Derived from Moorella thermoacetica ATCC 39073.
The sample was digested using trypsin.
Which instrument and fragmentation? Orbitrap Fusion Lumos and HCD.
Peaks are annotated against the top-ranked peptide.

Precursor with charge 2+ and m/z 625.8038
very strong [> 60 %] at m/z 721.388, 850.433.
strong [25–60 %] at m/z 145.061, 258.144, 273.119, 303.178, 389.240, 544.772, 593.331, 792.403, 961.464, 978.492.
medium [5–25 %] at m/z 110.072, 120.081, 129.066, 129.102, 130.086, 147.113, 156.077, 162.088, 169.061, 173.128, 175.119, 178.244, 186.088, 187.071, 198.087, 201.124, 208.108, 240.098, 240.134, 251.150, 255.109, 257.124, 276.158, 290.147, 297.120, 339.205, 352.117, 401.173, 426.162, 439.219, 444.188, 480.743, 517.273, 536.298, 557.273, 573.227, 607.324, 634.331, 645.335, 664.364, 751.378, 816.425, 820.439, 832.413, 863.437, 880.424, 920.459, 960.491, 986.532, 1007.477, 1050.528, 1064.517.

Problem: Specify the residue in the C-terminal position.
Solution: Lysine (K).

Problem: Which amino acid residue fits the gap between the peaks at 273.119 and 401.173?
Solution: The residue matching the gap of 128.054 is glutamine (Q), residue mass 128.059.

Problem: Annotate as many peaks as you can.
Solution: 147.113: y1 +K, 276.158: y2 +E, 389.240: y3 +L, 593.331: y5 +GF, 664.364: y6 +A, 721.388: y7 +G, 850.433: y8 +E, 978.492: y9 +Q, 145.061: b2 +SG, 273.119: b3 +Q, 401.173: b4 +Q, 129.102: y1-H2O, 130.086: y1-NH3, 258.144: y2-H2O, 832.413: y8-H2O, 960.491: y9-H2O, 961.464: y9-NH3, 480.743: y9-H2O(2+), 544.772: y10-H2O(2+), 255.109: b3-H2O, 129.066: internal GA, 169.061: internal EG-H2O, 186.088: internal GQ, 187.071: internal EG, 257.124: internal QQ, 120.081: imm. F

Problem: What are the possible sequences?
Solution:
1) SGQQEGAGFLEK [0.99]

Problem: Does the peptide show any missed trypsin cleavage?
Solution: No.

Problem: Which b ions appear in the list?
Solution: b2, b3 and b4.